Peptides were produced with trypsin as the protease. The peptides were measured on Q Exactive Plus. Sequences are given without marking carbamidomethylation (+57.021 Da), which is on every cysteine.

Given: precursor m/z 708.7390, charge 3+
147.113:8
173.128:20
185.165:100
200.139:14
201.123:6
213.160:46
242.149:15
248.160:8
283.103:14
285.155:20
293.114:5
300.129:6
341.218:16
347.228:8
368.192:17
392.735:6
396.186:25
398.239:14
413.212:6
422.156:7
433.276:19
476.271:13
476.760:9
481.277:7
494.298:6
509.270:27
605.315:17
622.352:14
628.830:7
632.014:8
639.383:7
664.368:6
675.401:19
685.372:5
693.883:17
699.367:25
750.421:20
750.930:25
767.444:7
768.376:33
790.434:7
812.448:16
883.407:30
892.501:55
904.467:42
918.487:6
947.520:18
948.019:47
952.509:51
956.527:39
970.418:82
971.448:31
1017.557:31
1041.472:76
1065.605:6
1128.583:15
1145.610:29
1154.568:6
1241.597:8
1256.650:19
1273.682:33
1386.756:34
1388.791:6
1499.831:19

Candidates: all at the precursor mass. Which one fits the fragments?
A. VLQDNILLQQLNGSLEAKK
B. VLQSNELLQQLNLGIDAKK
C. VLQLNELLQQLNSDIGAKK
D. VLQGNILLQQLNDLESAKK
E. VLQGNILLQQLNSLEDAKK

Choice D, VLQGNILLQQLNDLESAKK. A count of matched b and y ions gives 6 for A, 5 for B, 5 for C, 17 for D and 15 for E.

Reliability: near certain, 99%
Peak annotations:
mz,ion
185.165,a2
892.501,y16++
948.019,y17-NH3++
213.160,b2
904.467,y8
956.527,y17++
1386.756,y12
1273.682,y11
1017.557,y9
1145.610,y10
285.155,int. GNI
750.421,y13++
433.276,y4
675.401,y6
1256.650,y11-NH3
1499.831,y13
947.520,y17-H2O++
693.883,y12++
341.218,b3
242.149,int. LQ
1128.583,y10-NH3
398.239,b4
147.113,y1
628.830,y11-NH3++
790.434,y7
413.212,int. LQGN
300.129,int. QGN
685.372,y12-NH3++
Probably co-isolated: AKLEQELASIASDYEEVTK, charge 3, m/z 708.70; its peaks: b2 200.139, y2 248.160, y3 347.228, y4 476.271, y5 605.315, b6 699.367, y6 768.376, b7 812.448, y7 883.407, y9 1041.472